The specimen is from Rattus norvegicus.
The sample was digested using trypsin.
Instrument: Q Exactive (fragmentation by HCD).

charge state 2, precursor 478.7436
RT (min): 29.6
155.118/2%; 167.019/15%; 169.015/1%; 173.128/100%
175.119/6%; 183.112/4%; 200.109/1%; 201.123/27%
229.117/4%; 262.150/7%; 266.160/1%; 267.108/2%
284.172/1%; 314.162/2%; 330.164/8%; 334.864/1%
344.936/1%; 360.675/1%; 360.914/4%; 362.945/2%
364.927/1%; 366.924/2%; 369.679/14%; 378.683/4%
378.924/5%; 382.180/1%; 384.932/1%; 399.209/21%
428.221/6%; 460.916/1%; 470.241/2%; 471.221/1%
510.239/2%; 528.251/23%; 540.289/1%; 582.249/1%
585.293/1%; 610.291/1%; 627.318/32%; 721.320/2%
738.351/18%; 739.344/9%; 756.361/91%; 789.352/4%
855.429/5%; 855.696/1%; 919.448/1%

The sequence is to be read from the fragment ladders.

The neutral mass is 955.473 Da for the 2+ precursor at m/z 478.7436.

The y ladder begins at 19.018 (water plus a proton) and is read from the C-terminus:
y1 175.119: +156.101 = R
y2 262.150: +87.031 = S
y3 399.209: +137.059 = H
y4 528.251: +129.042 = E
y5 627.318: +99.067 = V
y6 756.361: +129.043 = E
y7 855.429: +99.068 = V
Remaining mass between the last y ion and MH+: 101.05 = T

Stepping through the b ions from the N-terminus, beginning from a proton (1.007):
b2 201.123: +200.116 = a mass that would fit L/I + S, or T + V
b3 330.164: +129.041 = E

Result: TVEVEHSR, 955.472 Da (calculated).

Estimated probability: 0.99
Marked peaks: 173.128 -> a2; 175.119 -> y1; 183.112 -> b2-H2O; 201.123 -> b2; 229.117 -> VE internal; 262.150 -> y2; 267.108 -> EH internal; 314.162 -> y5++; 330.164 -> b3; 369.679 -> y6-H2O++; 378.683 -> y6++; 382.180 -> y3-NH3; 399.209 -> y3; 428.221 -> y7++; 510.239 -> y4-H2O; 528.251 -> y4; 610.291 -> y5-NH3; 627.318 -> y5; 738.351 -> y6-H2O; 756.361 -> y6; 855.429 -> y7